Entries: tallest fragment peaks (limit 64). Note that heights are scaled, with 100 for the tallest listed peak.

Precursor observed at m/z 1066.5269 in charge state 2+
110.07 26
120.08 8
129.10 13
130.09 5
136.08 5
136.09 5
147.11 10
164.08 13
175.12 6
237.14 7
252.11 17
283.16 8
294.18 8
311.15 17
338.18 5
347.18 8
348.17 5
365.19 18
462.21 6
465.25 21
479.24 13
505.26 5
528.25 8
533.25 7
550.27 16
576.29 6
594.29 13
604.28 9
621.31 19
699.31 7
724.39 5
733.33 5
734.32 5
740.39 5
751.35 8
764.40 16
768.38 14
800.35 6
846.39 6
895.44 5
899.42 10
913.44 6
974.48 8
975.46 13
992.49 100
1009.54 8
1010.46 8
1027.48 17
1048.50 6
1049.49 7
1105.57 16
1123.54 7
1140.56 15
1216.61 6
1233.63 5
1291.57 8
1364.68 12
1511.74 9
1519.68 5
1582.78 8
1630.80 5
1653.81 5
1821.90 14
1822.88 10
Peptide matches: {"LNHNAAFMQIPMGLEGNFK": "secure"}
PTMs: none
Calculated monoisotopic mass: 2131.0343 Da
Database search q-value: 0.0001
Protein match: Elongation factor G, mitochondrial (GFM1, Q96RP9)
Observed mass: 2131.039 Da
Labelled peaks:
110.07: H immonium
120.08: F immonium
129.10: y1-H2O
130.09: y1-NH3
147.11: y1
252.11: NH internal
294.18: y2
347.18: b3-H2O
348.17: b3-NH3
365.19: b3
462.21: b4-NH3
465.25: y4
479.24: b4
528.25: PMGLE internal
533.25: b5-NH3
550.27: b5
594.29: y5
604.28: b6-NH3
621.31: b6
740.39: a7
751.35: b7-NH3
764.40: y7
768.38: b7
895.44: y8
899.42: b8
974.48: y9-H2O
975.46: y9-NH3
992.49: y9
1010.46: b9-NH3
1027.48: b9
1105.57: y10
1123.54: b10-NH3
1140.56: b10
1216.61: y11-NH3
1233.63: y11
1364.68: y12
1511.74: y13
1582.78: y14
1653.81: y15

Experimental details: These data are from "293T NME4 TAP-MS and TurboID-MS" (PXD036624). In terms of species, the sample is from Homo sapiens. The peptides result from digestion with trypsin. Fragment spectra were generated by HCD and measured on Q Exactive HF.